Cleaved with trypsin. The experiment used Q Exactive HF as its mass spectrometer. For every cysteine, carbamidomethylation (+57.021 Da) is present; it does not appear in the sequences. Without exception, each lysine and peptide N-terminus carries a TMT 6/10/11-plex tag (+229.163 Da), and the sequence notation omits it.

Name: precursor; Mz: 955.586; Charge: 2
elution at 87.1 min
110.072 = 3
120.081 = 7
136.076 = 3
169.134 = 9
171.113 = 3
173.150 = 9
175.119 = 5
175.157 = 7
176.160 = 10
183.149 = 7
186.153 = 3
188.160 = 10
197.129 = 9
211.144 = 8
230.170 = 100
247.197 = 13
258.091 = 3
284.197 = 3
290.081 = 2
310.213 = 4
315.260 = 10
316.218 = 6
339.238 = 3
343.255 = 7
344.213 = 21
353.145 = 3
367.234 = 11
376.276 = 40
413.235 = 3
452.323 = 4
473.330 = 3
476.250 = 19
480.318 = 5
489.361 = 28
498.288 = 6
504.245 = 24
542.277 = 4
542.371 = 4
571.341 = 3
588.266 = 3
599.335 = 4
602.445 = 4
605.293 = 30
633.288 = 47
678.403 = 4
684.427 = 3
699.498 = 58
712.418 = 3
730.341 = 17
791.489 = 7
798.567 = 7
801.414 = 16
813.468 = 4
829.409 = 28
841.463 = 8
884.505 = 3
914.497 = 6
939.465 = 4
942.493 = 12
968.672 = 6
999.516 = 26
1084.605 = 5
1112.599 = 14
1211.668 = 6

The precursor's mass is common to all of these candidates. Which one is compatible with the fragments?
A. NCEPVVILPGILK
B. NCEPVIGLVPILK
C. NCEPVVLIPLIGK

Choice B (NCEPVIGLVPILK).

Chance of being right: 99%
Peak assignments: 376.28 (y1), 489.36 (y2), 602.45 (y3), 699.50 (y4), 798.57 (y5), 968.67 (y7), 344.21 (b1), 504.25 (b2), 633.29 (b3), 730.34 (b4), 829.41 (b5), 942.49 (b6), 999.52 (b7), 1112.60 (b8), 1211.67 (b9), 316.22 (a1), 476.25 (a2), 605.29 (a3), 801.41 (a5), 914.50 (a6), 1084.61 (a8), 169.13 (int PV-CO), 171.11 (int IG), 183.15 (int PI-CO), 197.13 (int PV), 211.14 (int PI), 284.20 (int IGL), 290.08 (int CE), 310.21 (int PVI), 367.23 (int PVIG), 480.32 (int PVIGL), 230.17 (whole tag)